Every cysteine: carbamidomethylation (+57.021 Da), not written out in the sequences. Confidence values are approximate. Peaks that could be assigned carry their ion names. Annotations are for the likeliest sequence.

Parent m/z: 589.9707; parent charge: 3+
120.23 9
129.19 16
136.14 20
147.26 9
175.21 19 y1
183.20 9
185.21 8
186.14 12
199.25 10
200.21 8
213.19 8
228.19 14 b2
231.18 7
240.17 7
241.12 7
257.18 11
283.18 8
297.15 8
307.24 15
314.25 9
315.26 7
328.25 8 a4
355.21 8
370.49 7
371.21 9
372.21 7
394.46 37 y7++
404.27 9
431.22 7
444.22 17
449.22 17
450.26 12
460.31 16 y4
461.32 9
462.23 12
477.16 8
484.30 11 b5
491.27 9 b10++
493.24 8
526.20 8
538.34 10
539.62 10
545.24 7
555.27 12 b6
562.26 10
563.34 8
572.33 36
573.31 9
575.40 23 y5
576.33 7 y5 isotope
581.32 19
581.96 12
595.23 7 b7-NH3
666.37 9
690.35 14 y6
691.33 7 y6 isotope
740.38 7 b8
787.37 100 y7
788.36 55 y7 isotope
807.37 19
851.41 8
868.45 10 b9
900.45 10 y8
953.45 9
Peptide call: LNAGQAGQQLPDDATLR
Confidence: 0.99
Calculated mass: 1766.8911 Da
Precursor error: -0.5 ppm
Share of listed intensity explained: 43%
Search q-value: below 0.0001
Precursor neutral mass: 1766.890 Da
Order not fixed by the main ion series: L1-N2, A3-Q5, G7-Q8, A14-L16

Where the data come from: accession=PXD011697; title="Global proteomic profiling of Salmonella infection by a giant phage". Source organism: Salmonella phage SPN3US. Sample conditions: material: cells; medium: M9CA medium with glucose. The proteins underwent trypsin digestion. Acquisition was done on Orbitrap Fusion Lumos. Fragments were measured at unit resolution, so match them within 0.5 m/z.